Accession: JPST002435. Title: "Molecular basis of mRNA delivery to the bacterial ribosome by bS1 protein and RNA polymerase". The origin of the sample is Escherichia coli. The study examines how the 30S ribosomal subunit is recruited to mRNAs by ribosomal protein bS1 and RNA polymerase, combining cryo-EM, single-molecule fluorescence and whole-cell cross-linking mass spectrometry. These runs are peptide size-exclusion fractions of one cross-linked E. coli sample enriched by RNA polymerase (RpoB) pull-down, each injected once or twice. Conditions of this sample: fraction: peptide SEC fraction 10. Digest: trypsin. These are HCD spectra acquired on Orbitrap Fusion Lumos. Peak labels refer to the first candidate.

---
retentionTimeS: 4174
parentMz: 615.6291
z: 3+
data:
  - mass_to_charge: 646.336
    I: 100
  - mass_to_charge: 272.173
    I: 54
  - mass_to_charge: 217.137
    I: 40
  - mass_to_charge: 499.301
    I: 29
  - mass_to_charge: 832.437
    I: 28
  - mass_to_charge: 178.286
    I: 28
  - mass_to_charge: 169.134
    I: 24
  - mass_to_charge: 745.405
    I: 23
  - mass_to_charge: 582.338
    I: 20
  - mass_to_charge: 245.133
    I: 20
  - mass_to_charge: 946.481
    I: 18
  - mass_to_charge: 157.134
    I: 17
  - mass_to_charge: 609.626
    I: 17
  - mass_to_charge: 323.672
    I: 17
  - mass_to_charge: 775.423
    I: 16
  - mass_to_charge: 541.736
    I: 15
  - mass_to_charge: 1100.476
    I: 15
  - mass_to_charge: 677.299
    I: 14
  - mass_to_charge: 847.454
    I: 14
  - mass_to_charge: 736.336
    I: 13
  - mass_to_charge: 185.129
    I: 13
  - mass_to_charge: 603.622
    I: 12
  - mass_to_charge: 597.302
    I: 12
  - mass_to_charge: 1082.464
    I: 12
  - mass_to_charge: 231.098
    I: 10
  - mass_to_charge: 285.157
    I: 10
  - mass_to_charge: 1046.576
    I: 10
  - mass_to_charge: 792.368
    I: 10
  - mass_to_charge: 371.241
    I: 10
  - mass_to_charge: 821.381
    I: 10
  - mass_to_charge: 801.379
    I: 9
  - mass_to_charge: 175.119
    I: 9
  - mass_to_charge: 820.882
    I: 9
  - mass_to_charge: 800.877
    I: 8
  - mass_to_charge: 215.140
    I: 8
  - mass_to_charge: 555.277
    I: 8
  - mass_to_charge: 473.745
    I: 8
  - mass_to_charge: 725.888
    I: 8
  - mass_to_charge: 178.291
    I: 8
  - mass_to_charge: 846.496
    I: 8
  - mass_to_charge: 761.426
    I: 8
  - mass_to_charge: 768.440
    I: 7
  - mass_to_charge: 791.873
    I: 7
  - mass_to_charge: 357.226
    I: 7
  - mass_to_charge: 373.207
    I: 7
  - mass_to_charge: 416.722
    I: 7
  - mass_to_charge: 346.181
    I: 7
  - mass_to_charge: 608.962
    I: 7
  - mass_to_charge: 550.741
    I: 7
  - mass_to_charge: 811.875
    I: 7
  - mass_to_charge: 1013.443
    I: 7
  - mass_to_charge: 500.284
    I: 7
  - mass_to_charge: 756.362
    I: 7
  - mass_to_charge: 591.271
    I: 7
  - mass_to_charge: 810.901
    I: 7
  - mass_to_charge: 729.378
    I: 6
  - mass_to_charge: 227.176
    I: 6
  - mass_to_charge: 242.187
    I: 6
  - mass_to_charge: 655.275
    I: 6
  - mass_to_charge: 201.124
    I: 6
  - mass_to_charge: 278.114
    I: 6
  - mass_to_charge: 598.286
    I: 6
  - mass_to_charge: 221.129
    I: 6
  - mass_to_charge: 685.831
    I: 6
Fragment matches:
175.12: y1 +R
272.17: y2 +P
371.24: y3 +V
499.30: y4 +Q
646.34: y5 +M(ox)
323.67: y5 2+
745.41: y6 +V
373.21: y6 2+
832.44: y7 +S
416.72: y7 2+
946.48: y8 +N
473.75: y8 2+
555.28: y9 2+ +Y
685.83: y11 2+ +FN
800.88: y13 2+ +TE
245.13: b2 +LM
346.18: b3 +T
736.34: b6 +EFN
1013.44: b8 +YN
1100.48: b9 +S
582.34: y5-CH4SO
768.44: y7-CH4SO
791.87: y13-H2O 2+
792.37: y13-NH3 2+
1082.46: b9-H2O
217.14: a2
609.63: precursor-H2O 3+
231.10: internal-TE
278.11: internal-NY
801.38: y13 2+ iso1
Ranking:
1. LMTEFNYNSVM(ox)QVPR, almost certain, 99%
Modified residues: oxidation on M11; Elemental formula: C80H125N21O25S2; Precursor error: +3.1 ppm; Matched intensity: 61%; Cleavages seen: 12 of 14; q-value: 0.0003; Protein: Large ribosomal subunit protein uL5 (rplE, P62401); Location: 16-30; Organism: Escherichia coli